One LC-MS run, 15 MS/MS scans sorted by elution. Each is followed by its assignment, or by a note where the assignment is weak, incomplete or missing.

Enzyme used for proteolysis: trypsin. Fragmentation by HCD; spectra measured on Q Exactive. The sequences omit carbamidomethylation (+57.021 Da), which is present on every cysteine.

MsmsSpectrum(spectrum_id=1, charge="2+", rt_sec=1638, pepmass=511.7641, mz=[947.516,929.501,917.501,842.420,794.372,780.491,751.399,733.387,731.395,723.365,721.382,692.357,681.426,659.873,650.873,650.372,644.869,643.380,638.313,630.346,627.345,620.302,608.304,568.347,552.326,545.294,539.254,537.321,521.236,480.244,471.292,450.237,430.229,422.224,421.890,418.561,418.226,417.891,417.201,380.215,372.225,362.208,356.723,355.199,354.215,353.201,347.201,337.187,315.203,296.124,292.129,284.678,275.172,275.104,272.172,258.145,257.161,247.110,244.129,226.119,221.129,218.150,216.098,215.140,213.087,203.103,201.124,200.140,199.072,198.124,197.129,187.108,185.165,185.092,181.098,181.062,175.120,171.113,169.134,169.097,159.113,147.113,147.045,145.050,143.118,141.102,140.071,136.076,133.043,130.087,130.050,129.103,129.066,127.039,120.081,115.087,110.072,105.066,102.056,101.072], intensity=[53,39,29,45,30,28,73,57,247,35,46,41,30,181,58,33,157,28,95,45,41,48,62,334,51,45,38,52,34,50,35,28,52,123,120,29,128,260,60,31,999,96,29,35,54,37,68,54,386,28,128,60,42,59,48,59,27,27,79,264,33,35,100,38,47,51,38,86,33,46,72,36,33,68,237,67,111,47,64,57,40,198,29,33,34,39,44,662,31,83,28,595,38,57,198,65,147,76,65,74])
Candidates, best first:
1. YQTTVDPAK	very strong, 99%
Explained intensity: 30%
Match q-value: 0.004
Observed mass: 1021.514 Da
Peptide ends: one end was not made by the enzyme
Residues whose order the peaks leave open: Y1-Q2, T4-V5
Annotated peaks:
- 101.072: immonium Q
- 129.103: y1-18
- 130.087: y1-17
- 136.076: immonium Y
- 147.113: y1
- 200.140: y2-18
- 201.124: y2-17
- 218.150: y2
- 275.104: b2-17
- 292.129: b2
- 315.203: y3
- 417.201: internal-TTVD
- 430.229: y4
- 630.346: y6
- 731.395: y7
- 842.420: y8-17

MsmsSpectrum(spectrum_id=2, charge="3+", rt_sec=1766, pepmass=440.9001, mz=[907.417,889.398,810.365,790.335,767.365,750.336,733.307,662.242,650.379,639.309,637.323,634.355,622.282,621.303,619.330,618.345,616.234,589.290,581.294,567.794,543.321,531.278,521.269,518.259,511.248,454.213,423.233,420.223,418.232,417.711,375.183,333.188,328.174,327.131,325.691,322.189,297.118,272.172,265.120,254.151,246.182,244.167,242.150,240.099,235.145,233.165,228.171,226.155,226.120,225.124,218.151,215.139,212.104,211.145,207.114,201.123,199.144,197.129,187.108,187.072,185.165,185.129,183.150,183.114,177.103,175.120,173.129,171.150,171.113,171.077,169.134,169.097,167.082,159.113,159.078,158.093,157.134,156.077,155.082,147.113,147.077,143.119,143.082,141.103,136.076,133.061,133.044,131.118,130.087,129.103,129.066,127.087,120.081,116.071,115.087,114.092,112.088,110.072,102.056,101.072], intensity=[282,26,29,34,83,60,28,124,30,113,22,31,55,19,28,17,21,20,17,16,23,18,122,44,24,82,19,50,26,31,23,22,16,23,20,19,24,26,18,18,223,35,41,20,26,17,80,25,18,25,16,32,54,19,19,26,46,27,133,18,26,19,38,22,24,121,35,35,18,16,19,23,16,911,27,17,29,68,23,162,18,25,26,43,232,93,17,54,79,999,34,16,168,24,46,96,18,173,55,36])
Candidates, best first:
1. SVVKPNS(+27.99)YGDVK	strong, 85%
Explained intensity: 54%
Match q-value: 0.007
Observed mass: 1319.678 Da
Residues whose order the peaks leave open: S1-V2, N6-S7, G9-D10
Annotated peaks:
- 129.103: y1-18
- 130.087: y1-17
- 136.076: immonium Y
- 147.113: y1
- 159.113: a2
- 169.097: b2-18
- 187.108: b2
- 228.171: y2-18
- 246.182: y2
- 327.131: internal-PNS(+27.99)
- 418.232: y4
- 454.213: y8^2
- 518.259: y9^2
- 567.794: y10^2
- 581.294: y5
- 662.242: internal-PNS(+27.99)YGD
- 810.365: y7
- 907.417: y8

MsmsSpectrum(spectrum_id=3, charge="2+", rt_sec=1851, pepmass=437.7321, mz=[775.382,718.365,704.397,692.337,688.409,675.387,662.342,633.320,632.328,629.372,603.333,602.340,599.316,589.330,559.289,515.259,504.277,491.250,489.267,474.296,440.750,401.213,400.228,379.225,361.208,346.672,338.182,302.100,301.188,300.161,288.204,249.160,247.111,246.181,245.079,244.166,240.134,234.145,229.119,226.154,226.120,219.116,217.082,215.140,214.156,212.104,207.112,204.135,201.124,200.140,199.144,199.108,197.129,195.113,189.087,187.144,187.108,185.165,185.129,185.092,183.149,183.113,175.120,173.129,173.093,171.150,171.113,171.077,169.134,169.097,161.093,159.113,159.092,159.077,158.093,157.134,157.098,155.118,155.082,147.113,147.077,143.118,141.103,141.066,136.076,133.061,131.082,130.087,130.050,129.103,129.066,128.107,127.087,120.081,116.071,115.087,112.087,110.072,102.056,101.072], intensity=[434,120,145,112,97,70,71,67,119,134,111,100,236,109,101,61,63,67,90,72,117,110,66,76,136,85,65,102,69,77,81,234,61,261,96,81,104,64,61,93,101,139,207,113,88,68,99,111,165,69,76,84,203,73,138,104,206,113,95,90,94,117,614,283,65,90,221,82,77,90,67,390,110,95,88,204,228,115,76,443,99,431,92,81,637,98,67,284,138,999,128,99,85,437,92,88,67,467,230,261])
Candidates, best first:
1. VGDEIDVK	very strong, 99%
Explained intensity: 23%
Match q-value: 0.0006
Observed mass: 873.450 Da
Peptide ends: one end was not made by the enzyme
Residues whose order the peaks leave open: none
Annotated peaks:
- 102.056: immonium E
- 129.103: a2
- 130.087: y1-17
- 147.113: y1
- 157.098: b2
- 246.181: y2
- 302.100: internal-GDE
- 361.208: y3
- 474.296: y4
- 603.333: y5
- 718.365: y6
- 775.382: y7

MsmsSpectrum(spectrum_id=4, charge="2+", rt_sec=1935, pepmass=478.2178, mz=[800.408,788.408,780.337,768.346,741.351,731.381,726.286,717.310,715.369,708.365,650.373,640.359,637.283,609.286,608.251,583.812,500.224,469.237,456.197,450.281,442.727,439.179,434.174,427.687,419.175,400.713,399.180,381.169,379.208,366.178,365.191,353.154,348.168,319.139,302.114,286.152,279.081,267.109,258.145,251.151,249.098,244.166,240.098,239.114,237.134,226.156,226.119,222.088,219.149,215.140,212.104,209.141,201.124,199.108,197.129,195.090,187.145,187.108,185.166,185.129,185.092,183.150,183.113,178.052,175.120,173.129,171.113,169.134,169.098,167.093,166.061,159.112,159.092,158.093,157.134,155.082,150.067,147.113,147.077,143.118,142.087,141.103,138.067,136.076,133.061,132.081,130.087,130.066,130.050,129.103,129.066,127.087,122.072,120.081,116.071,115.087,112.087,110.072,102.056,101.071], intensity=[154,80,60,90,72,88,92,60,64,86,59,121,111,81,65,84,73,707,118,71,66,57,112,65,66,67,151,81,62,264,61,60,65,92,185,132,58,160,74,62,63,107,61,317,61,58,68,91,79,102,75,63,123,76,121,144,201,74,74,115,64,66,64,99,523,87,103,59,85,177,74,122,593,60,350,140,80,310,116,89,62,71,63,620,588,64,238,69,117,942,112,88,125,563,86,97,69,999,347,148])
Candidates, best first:
1. THNFHWN	moderate, 75%
Observed mass: 954.421 Da
Annotated peaks:
- 110.072: immonium H
- 120.081: immonium F
- 133.061: y1
- 159.092: immonium W
- 239.114: b2
- 302.114: y2-17
- 319.139: y2
- 353.154: b3
- 399.180: internal-HNF
- 419.175: y6-17^2
- 427.687: y6^2
- 456.197: y3
- 500.224: b4
- 609.286: a5
- 637.283: b5
- 717.310: y5

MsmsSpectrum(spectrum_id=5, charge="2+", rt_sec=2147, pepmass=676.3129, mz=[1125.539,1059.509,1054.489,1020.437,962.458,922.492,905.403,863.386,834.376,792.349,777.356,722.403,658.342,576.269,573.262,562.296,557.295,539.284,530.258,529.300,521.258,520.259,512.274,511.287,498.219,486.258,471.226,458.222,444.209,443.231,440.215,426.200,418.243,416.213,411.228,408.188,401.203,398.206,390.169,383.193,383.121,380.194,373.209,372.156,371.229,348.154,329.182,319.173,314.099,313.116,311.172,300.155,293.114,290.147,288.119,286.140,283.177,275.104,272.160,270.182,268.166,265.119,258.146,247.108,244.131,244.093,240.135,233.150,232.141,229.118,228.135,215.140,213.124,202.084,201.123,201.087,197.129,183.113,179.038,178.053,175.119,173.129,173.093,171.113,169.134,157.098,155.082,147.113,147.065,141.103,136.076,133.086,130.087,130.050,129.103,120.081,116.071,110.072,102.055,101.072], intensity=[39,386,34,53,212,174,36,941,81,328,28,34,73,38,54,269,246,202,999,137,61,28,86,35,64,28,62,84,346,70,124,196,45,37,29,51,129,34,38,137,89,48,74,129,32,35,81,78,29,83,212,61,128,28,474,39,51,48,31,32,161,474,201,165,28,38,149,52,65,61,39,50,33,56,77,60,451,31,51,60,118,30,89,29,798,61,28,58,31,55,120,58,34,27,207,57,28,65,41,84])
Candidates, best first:
1. EYPVADN(+0.98)GSVSGR	very strong, 98%
Explained intensity: 41%
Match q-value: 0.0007
Observed mass: 1350.611 Da
Residues whose order the peaks leave open: E1-Y2, D6-N7, G8-S9
Annotated peaks:
- 102.055: a1
- 136.076: immonium Y
- 175.119: y1
- 232.141: y2
- 244.131: internal-GSV
- 265.119: a2
- 268.166: internal-PVA
- 275.104: b2-18
- 286.140: internal-VAD
- 293.114: b2
- 319.173: y3
- 372.156: b3-18
- 383.193: internal-PVAD
- 390.169: b3
- 418.243: y4
- 471.226: b4-18
- 498.219: internal-PVADN(+0.98)
- 521.258: y11-18^2
- 530.258: y11^2
- 562.296: y6
- 792.349: y8
- 863.386: y9
- 962.458: y10
- 1059.509: y11

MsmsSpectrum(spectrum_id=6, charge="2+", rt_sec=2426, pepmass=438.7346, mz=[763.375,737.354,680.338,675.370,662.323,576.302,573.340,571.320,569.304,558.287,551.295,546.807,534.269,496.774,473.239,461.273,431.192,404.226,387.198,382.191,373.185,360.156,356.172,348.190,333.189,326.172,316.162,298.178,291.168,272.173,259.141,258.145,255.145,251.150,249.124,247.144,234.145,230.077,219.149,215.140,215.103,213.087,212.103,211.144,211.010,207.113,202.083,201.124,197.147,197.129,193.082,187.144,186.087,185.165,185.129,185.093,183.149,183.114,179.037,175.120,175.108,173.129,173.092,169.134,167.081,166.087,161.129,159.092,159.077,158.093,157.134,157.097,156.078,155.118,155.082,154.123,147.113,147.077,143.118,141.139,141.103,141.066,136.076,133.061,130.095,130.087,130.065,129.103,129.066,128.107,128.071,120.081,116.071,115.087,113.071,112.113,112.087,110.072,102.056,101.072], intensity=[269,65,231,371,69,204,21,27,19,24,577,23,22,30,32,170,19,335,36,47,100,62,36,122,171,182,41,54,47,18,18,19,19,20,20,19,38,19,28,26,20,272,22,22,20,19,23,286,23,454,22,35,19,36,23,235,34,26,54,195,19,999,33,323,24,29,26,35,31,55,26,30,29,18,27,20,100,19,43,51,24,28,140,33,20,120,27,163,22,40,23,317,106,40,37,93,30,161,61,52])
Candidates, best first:
1. (+26.02)-LGEFAGTR	moderate, 75%
Observed mass: 875.455 Da
Annotated peaks:
- 102.056: immonium E
- 112.087: immonium R-17
- 112.113: a1
- 120.081: immonium F
- 158.093: y1-17
- 169.134: a2
- 175.120: y1
- 197.129: b2
- 259.141: y2-17
- 298.178: a3
- 316.162: y3-17
- 326.172: b3
- 333.189: y3
- 387.198: y4-17
- 404.226: y4
- 473.239: b4
- 534.269: y5-17
- 551.295: y5
- 662.323: y6-18
- 680.338: y6
- 737.354: y7

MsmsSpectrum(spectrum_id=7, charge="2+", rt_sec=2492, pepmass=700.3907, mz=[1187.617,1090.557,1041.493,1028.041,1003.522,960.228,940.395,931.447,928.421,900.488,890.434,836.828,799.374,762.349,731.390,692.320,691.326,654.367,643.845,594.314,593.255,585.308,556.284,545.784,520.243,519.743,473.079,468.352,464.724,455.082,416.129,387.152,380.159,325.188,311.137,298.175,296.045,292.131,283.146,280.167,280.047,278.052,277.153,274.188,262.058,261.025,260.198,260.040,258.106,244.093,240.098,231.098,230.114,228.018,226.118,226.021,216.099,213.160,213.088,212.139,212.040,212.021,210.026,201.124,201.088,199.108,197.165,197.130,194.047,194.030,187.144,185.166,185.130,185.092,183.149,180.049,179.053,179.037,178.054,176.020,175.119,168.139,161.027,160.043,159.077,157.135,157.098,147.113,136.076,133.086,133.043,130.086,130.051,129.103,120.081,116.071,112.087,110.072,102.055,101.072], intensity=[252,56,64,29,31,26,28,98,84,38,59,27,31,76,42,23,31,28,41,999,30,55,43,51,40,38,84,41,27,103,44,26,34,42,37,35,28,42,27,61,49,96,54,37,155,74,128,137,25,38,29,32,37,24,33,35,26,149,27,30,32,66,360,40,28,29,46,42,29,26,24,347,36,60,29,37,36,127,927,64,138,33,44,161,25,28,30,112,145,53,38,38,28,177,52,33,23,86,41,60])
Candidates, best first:
1. IVPSLKDEEEIK	very strong, 99%
Explained intensity: 34%
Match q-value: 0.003
Observed mass: 1398.767 Da
Peptide ends: one end was not made by the enzyme
Residues whose order the peaks leave open: D7-E10
Annotated peaks:
- 102.055: immonium E
- 129.103: y1-18
- 130.086: y1-17
- 147.113: y1
- 185.166: a2
- 213.160: b2
- 260.198: y2
- 280.167: internal-PSL-18
- 298.175: internal-PSL
- 545.784: y9^2
- 585.308: y10-18^2
- 594.314: y10^2
- 643.845: y11^2
- 762.349: y6
- 890.434: y7
- 1003.522: y8
- 1090.557: y9
- 1187.617: y10

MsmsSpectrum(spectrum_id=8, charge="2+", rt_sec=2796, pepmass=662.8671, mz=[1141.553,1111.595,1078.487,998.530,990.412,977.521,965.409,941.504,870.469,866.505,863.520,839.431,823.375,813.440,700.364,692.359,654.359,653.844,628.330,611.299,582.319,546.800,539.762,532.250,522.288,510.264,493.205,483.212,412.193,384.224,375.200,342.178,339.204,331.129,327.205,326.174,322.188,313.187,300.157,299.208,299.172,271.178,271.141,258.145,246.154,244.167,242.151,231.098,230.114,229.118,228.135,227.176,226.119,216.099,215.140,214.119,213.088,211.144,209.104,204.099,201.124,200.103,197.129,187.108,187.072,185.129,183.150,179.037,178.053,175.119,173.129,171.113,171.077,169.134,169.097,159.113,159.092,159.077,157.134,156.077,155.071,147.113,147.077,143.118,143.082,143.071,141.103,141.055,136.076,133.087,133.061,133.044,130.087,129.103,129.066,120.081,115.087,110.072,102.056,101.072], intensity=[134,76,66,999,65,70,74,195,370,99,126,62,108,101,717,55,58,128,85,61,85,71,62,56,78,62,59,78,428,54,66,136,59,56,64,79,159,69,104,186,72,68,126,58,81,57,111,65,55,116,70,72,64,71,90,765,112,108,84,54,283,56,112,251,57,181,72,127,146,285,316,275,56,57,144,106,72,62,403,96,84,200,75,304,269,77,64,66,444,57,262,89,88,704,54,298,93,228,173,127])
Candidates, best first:
1. AAAIGAGLPVEEAR	very strong, 99%
Explained intensity: 33%
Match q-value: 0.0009
Observed mass: 1323.720 Da
Peptide ends: one end was not made by the enzyme
Residues whose order the peaks leave open: P9-E11
Annotated peaks:
- 102.056: immonium E
- 115.087: a2
- 143.082: b2
- 175.119: y1
- 214.119: b3
- 242.151: internal-AIG
- 246.154: y2
- 299.172: internal-IGAG
- 299.208: a4
- 313.187: internal-AAIG
- 326.174: internal-PVE
- 327.205: b4
- 339.204: internal-AGLP
- 375.200: y3
- 384.224: b5
- 654.359: precursor-17^2
- 700.364: y6
- 813.440: y7
- 870.469: y8
- 941.504: y9
- 998.530: y10

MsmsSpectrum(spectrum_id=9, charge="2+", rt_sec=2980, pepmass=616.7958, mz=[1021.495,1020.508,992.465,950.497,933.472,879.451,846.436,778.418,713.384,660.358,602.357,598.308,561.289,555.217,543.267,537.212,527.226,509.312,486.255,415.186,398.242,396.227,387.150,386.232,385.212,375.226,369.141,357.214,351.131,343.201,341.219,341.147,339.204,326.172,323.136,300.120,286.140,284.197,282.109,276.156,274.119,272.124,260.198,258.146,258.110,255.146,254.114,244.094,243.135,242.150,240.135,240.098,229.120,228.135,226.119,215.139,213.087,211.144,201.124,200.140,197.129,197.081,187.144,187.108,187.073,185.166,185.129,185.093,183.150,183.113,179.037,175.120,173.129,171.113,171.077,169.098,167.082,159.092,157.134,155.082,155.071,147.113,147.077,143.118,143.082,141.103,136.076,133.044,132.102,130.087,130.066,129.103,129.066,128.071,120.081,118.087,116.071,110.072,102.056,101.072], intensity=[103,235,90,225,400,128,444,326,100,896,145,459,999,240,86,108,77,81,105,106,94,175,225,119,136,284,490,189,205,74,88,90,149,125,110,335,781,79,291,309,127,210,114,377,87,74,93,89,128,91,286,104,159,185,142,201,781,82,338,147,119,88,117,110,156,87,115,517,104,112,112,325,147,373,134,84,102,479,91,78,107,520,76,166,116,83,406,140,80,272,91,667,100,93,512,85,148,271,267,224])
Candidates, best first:
1. (+26.02)-EGSSWVGEVEK	strong, 90%
Explained intensity: 53%
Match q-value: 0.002
Observed mass: 1231.577 Da
Residues whose order the peaks leave open: E1-G2, G7-E8
Annotated peaks:
- 102.056: immonium E
- 128.071: a1
- 129.103: y1-18
- 130.087: y1-17
- 147.113: y1
- 159.092: immonium W
- 185.093: a2
- 187.073: internal-GE
- 201.124: internal-EV-28
- 213.087: b2
- 229.120: internal-EV
- 258.146: y2-18
- 272.124: a3
- 274.119: internal-SW
- 276.156: y2
- 282.109: b3-18
- 286.140: internal-VGE
- 300.120: b3
- 357.214: y3-18
- 369.141: b4-18
- 375.226: y3
- 385.212: internal-VGEV
- 387.150: b4
- 415.186: internal-GEVE
- 486.255: y4-18
- 555.217: b5-18
- 561.289: y5
- 660.358: y6
- 846.436: y7
- 933.472: y8
- 1020.508: y9

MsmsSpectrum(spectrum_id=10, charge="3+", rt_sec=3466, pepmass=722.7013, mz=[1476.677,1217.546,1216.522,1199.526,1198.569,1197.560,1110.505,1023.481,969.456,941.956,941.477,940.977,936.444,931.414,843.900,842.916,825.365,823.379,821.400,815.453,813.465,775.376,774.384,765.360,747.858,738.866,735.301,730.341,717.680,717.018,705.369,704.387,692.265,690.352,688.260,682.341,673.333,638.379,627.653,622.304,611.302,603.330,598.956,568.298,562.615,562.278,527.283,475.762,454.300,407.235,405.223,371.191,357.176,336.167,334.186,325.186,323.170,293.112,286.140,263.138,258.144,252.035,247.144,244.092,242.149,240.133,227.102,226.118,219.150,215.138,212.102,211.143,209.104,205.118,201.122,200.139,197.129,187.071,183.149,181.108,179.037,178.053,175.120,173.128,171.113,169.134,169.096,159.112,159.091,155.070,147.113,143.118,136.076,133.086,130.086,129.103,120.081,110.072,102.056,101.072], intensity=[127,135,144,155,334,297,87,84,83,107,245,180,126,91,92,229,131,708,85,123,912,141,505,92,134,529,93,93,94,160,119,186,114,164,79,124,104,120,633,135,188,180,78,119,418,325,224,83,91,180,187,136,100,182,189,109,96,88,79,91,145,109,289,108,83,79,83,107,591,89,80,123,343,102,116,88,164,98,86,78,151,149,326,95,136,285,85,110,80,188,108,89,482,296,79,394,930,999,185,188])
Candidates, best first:
1. N(+0.98)GIPVHAPEDANHPLWIER	very strong, 98%
Explained intensity: 34%
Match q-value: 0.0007
Observed mass: 2165.082 Da
Residues whose order the peaks leave open: N1-I3, P4-V5, P8-D10, A11-N12, P14-L15, W16-E18
Annotated peaks:
- 102.056: immonium E
- 110.072: immonium H
- 159.091: immonium W
- 175.120: y1
- 258.144: a3
- 286.140: b3
- 334.186: internal-PVH
- 405.223: internal-PVHA
- 407.235: y6^2
- 475.762: y7^2
- 568.298: y9^2
- 603.330: y4
- 627.653: y16^3
- 673.333: b7-17
- 690.352: b7
- 717.018: precursor-17^3
- 738.866: y12^2
- 774.384: y13^2
- 813.465: y6
- 842.916: y14^2
- 940.977: y16^2
- 941.477: y16^2 13C
- 1199.526: b12-17

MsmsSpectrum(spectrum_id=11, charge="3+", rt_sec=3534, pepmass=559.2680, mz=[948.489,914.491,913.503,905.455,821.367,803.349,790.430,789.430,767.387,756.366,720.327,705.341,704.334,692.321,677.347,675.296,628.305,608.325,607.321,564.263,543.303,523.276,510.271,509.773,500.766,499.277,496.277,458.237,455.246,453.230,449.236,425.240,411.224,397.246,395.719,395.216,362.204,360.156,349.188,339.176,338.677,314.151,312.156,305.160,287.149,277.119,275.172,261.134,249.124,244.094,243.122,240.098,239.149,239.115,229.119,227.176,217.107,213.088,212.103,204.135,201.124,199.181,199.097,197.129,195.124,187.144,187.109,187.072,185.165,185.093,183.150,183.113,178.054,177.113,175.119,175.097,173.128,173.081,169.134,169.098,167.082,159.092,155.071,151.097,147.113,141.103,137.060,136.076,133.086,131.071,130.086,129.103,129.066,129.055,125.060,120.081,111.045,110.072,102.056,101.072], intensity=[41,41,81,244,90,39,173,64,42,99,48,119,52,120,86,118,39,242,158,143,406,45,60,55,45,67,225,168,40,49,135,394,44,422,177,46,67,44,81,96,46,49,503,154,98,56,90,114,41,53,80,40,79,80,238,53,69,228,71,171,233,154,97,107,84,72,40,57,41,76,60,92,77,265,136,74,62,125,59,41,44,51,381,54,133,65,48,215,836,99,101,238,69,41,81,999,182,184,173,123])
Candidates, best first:
1. (+26.02)-LGDIAPDFEQDSSAGK	strong, 90%
Explained intensity: 35%
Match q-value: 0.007
Observed mass: 1674.782 Da
Residues whose order the peaks leave open: L1-G2, P6-F8
Annotated peaks:
- 101.072: immonium Q
- 102.056: immonium E
- 120.081: immonium F
- 129.103: y1-18
- 130.086: y1-17
- 147.113: y1
- 169.134: a2
- 187.109: y2-17
- 197.129: b2
- 204.135: y2
- 275.172: y3
- 312.156: b3
- 360.156: internal-PDF
- 362.204: y4
- 397.246: a4
- 425.240: b4
- 449.236: y5
- 496.277: b5
- 564.263: y6
- 675.296: y7-17
- 692.321: y7
- 803.349: y8-18
- 821.367: y8

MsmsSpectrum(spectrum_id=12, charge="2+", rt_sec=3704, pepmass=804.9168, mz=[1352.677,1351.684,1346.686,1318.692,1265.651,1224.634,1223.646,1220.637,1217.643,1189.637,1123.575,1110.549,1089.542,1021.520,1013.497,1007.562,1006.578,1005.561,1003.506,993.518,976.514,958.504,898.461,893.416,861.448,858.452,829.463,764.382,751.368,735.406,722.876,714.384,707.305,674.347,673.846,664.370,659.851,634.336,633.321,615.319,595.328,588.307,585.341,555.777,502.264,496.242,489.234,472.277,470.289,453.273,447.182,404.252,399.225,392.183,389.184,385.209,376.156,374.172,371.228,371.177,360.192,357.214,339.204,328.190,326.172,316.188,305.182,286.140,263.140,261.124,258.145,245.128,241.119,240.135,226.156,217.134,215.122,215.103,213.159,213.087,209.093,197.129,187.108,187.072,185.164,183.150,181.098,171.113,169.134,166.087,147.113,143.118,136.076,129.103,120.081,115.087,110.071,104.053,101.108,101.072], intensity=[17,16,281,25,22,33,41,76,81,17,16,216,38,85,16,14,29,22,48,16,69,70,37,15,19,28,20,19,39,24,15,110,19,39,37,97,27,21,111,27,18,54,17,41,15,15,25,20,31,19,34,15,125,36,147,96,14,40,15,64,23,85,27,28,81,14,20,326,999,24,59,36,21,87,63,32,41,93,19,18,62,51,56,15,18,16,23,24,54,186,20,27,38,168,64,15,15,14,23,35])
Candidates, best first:
1. VDAVLPDYAPYVSAK selected as M+1	strong, 90%
Explained intensity: 29%
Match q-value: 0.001
Observed mass: 1607.819 Da (M+1 peak)
Residues whose order the peaks leave open: V1-D2, P10-Y11, S13-A14
Annotated peaks:
- 101.108: immonium K
- 129.103: y1-18
- 136.076: immonium Y
- 147.113: y1
- 187.108: a2
- 215.103: b2
- 258.145: a3
- 286.140: b3
- 305.182: y3
- 326.172: internal-LPD
- 357.214: a4
- 360.192: internal-PYV
- 385.209: b4
- 399.225: internal-DAVL
- 404.252: y4
- 489.234: internal-LPDY
- 555.777: y10^2
- 664.370: y6
- 707.305: internal-PDYAPY
- 735.406: y7
- 898.461: y8
- 1013.497: y9
- 1110.549: y10

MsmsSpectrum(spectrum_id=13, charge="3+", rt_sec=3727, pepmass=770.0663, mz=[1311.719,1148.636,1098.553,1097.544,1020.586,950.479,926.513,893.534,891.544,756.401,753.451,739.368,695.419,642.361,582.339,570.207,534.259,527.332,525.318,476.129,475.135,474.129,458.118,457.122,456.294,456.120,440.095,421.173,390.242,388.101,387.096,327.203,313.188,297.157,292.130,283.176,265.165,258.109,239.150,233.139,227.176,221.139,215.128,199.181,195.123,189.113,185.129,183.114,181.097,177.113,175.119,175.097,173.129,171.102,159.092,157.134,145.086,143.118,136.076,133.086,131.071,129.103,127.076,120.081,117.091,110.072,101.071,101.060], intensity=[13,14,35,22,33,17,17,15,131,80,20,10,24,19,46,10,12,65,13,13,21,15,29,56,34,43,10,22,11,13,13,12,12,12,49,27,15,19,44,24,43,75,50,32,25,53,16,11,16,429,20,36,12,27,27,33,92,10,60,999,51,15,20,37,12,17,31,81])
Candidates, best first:
1. ALQAN(+0.98)GHTVGFLGDGINDAPALR	moderate, 80%
Observed mass: 2307.177 Da
Annotated peaks:
- 101.071: immonium Q
- 110.072: immonium H
- 120.081: immonium F
- 157.134: a2
- 175.119: y1
- 185.129: b2
- 313.188: b3
- 456.294: y4
- 527.332: y5
- 642.361: y6
- 739.368: y7-17
- 756.401: y7
- 926.513: y9
- 950.479: b10
- 1097.544: b11
- 1098.553: y11

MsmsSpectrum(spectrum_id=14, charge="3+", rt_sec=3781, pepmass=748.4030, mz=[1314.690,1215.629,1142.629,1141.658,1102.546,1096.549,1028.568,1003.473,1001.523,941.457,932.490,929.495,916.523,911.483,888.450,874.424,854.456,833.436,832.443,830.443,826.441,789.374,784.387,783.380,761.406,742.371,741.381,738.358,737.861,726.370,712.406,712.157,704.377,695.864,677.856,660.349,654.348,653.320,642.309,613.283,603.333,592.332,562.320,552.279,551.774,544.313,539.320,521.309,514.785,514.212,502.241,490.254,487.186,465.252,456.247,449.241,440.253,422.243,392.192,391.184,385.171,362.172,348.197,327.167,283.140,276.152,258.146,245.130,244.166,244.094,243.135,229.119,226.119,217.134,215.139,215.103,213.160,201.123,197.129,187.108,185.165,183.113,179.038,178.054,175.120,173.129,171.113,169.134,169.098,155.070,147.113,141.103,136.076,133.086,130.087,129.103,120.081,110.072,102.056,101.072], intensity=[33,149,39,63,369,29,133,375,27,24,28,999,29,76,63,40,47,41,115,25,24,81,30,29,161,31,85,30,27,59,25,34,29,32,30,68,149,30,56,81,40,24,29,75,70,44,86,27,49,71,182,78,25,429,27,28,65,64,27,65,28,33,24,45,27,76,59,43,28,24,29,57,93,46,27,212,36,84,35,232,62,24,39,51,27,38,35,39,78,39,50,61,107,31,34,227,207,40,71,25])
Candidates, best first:
1. DVFK(+14.02)PGTEDVIVPAGTLVDEK	weak, 55%
2. DVFKPGTE(+14.02)DVIVPAGTLVDEK	very weak, 15%
3. DVFKPGTED(+14.02)VIVPAGTLVDEK	very weak, 10%
Positional isomers that this scan does not fully resolve.
Observed mass: 2242.187 Da
Annotated peaks for the first candidate:
- 102.056: immonium E
- 120.081: immonium F
- 129.103: y1-18
- 130.087: y1-17
- 141.103: internal-PA-28
- 147.113: y1
- 169.098: internal-PA
- 169.134: internal-VP-28
- 185.165: internal-VI-28
- 187.108: a2
- 197.129: internal-VP
- 213.160: internal-VI
- 215.103: b2
- 215.139: internal-TL
- 226.119: internal-PAG
- 258.146: y2-18
- 276.152: y2
- 327.167: internal-PAGT
- 362.172: b3
- 385.171: internal-PGTE
- 391.184: y3
- 440.253: internal-PAGTL
- 456.247: y9-18^2
- 465.252: y9^2
- 490.254: y4
- 502.241: b9^2
- 514.785: y10^2
- 539.320: internal-PAGTLV
- 551.774: b10^2
- 552.279: b10^2 13C
- 562.320: y11-18^2
- 603.333: y5
- 704.377: y6
- 742.371: b7-17
- 761.406: y7
- 832.443: y8
- 888.450: b8
- 911.483: y9-18
- 929.495: y9
- 1003.473: b9
- 1028.568: y10
- 1102.546: b10
- 1141.658: y11
- 1215.629: b11
- 1314.690: b12

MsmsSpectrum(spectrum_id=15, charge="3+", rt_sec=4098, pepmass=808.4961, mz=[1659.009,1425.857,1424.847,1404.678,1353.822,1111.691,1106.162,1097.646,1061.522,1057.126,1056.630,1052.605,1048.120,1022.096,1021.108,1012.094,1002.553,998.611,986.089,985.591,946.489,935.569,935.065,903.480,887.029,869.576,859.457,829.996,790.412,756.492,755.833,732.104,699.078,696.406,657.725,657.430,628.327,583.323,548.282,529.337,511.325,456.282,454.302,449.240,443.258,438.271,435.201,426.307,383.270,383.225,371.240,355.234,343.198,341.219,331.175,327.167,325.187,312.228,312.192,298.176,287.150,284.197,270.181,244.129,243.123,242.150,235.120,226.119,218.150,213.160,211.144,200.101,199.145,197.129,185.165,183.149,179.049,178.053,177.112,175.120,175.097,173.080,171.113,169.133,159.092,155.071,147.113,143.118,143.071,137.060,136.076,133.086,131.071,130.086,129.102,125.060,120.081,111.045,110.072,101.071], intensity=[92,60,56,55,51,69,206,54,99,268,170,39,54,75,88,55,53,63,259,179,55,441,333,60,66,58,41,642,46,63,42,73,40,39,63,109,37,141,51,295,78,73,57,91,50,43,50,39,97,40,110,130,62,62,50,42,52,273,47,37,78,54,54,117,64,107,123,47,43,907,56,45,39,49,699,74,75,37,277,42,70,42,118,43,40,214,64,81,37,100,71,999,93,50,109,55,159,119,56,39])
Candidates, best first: no confident match
Observed mass: 2422.466 Da